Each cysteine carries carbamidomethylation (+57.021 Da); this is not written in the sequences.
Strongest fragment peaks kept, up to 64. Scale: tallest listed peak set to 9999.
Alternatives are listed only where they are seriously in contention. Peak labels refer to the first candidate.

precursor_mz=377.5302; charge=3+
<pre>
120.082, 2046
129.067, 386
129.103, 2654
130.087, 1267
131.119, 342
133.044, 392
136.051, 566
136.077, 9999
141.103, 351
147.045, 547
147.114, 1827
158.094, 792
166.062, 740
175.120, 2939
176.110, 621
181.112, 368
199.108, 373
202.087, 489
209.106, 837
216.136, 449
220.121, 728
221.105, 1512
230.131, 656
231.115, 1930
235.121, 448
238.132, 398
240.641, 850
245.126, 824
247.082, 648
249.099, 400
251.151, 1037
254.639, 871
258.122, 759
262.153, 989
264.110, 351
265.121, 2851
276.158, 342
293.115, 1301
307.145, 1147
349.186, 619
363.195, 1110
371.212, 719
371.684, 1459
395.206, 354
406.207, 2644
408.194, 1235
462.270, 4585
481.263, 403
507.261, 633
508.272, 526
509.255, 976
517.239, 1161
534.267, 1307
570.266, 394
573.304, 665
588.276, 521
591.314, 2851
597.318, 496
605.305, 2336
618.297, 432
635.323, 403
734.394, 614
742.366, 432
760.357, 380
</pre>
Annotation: 175.120: y1, 262.153: y2, 349.186: y3, 406.207: y4, 534.267: y5, 605.305: y6, 742.366: y7, 371.684: y7^2, 597.318: b5, 363.195: b6^2, 158.094: y1-17, 245.126: y2-17, 517.239: y5-17, 588.276: y6-17, 371.212: b3-18, 508.272: b4-18, 509.255: b4-17, 254.639: b4-18^2, 120.082: imm(F)
Candidate sequences:
- QFIHAQGSSR	99%
Modified residues: none; Chemical formula: C48H75N17O15; Precursor mass error: +5.2 ppm; Intensity explained: 31%; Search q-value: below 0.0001

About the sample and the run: The biological material was derived from Bombyx mori. The sample was digested using trypsin. These are HCD spectra acquired on Orbitrap Exploris 480.